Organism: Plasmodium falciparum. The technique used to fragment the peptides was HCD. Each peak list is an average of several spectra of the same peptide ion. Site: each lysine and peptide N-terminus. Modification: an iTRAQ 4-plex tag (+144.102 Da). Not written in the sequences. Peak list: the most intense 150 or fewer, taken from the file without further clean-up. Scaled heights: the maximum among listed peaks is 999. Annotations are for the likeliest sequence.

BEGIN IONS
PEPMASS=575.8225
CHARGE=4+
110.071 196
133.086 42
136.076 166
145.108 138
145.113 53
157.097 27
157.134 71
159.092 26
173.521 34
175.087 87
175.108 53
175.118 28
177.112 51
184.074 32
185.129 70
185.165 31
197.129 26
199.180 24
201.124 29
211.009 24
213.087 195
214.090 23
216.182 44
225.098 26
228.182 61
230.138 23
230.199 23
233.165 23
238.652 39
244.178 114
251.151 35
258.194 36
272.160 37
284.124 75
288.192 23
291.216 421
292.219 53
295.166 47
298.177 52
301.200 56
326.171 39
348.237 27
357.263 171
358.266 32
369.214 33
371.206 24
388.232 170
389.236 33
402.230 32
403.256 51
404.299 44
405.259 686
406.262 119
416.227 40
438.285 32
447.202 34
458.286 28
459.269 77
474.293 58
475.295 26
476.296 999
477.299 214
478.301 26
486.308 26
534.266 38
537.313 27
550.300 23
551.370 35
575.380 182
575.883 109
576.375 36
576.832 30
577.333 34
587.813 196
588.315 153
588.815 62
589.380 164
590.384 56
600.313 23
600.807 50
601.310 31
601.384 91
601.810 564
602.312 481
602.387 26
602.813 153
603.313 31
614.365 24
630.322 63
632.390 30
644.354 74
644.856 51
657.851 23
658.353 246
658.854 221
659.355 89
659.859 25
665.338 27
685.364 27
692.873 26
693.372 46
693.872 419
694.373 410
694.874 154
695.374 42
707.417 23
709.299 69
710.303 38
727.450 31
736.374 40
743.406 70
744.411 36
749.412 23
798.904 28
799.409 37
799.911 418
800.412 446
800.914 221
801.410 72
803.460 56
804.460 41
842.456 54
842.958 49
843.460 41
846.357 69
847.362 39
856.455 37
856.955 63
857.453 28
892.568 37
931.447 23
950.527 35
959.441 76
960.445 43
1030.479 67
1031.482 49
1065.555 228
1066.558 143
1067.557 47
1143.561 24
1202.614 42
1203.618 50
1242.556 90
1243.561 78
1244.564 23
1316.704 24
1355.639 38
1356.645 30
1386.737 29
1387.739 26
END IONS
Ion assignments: 476.296 = y(3) | 405.259 = y(2) | 601.810 = b(8)(2+) | 602.312 = b(8)(2+) 13C | 800.412 = b(12)(2+) 13C | 291.216 = y(1) | 693.872 = b(10)(2+) | 799.911 = b(12)(2+) | 694.373 = b(10)(2+) 13C | 658.353 = b(9)(2+) | 1065.555 = b(7) | 658.854 = b(9)(2+) 13C | 800.914 = b(12)(2+) 13C2 | 477.299 = y(3) 13C | 110.071 = immonium H | 213.087 = int(PD) | 357.263 = b(2) | 388.232 = y(2)-17 | 589.380 = y(4) | 694.874 = b(10)(2+) 13C2 | 602.813 = b(8)(2+) 13C2 | 1066.558 = b(7) 13C | 145.108 = whole tag | 406.262 = y(2) 13C | 244.178 = b(1) | 601.384 = b(4) | 659.355 = b(9)(2+) 13C2 | 459.269 = y(3)-17 | 284.124 = int(APD) | 801.410 = b(12)(2+) 13C3 | 157.134 = int(IA-28) | 185.129 = int(IA) | 709.299 = int(PFW[Oxidation]FD) | 846.357 = int(PFW[Oxidation]FDH) | 856.955 = b(13)(2+) 13C | 590.384 = y(4) 13C | 803.460 = b(5) | 292.219 = y(1) 13C | 1203.618 = b(8) 13C | 1067.557 = b(7) 13C2 | 216.182 = a(1) | 695.374 = b(10)(2+) 13C3 | 1202.614 = b(8) | 804.460 = b(5) 13C | 326.171 = int(PDI) | 238.652 = y(3)(2+) | 847.362 = int(PFW[Oxidation]FDH) 13C | 710.303 = int(PFW[Oxidation]FD) 13C | 856.455 = b(13)(2+) | 950.527 = b(6) | 251.151 = int(HI) | 447.202 = int(PFW[Oxidation]) | 389.236 = y(2)-17 13C | 358.266 = b(2) 13C | 603.313 = b(8)(2+) 13C3 | 1386.737 = b(10) | 857.453 = b(13)(2+) 13C2 | 458.286 = y(3)-18 | 602.387 = b(4) 13C | 478.301 = y(3) 13C2 | 1387.739 = b(10) 13C | 159.092 = immonium W | 659.859 = b(9)(2+) 13C3 | 230.138 = y(3)-17(2+) | 749.412 = y(12)(2+) | 214.090 = int(PD) 13C
Proposed peptide: VLPFW[Oxidation]FDHIAPDILANK
Est. probability: 99%
Formula: C106[13C]6H166N24[15N]2O26 | Monoisotopic mass: 2299.2609 Da | Order taken from the database: P3-F4, P11-D12